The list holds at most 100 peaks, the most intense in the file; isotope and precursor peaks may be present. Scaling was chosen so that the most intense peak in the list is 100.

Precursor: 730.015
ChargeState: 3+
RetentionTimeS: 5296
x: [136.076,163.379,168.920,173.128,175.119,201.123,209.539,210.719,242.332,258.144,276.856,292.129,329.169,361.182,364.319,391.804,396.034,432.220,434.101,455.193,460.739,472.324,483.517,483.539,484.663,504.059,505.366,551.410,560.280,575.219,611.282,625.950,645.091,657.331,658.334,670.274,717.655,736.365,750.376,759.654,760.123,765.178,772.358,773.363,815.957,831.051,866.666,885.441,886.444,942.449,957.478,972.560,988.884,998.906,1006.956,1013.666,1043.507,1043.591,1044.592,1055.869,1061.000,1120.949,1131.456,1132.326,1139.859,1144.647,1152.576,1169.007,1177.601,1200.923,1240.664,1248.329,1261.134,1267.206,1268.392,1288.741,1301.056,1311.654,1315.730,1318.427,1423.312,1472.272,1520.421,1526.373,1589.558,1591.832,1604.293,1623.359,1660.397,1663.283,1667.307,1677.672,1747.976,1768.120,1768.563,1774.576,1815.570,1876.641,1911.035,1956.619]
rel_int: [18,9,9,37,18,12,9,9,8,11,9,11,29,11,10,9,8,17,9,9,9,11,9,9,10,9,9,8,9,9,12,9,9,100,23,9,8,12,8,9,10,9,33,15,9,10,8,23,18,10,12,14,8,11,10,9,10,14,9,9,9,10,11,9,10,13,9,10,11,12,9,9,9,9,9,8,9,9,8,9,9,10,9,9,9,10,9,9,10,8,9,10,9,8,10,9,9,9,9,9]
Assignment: SLGYAYVNYNSALDPQAADR
Conf.: very strong
Modified residues: none | Explained intensity: 35% | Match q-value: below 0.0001 | Neutral mass: 2187.023 Da | Residues the ladder does not order: S1-L2, Y4-N10, S11-A12, A18-D19
Fragment ions:
136.076,immonium Y
173.128,a2
175.119,y1
201.123,b2
258.144,b3
292.129,internal GYA
329.169,y6++
361.182,y3
432.220,y4
455.193,internal GYAY
560.280,y5
657.331,y6
658.334,y6 iso1
736.365,b7-H2O
772.358,y7
773.363,y7 iso1
885.441,y8
886.444,y8 iso1
1043.507,y10

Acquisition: Taxon: Chlamydomonas reinhardtii. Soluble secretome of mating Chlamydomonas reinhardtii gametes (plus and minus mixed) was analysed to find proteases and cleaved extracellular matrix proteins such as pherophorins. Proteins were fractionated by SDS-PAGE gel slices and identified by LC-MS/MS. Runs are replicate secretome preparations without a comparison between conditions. Recorded for this sample: material: soluble secretome of mating gametes; extract: SDS-PAGE gel slice, tryptic digest. Enzymatic digestion was performed using trypsin. Mass spectrometer used: Orbitrap Fusion.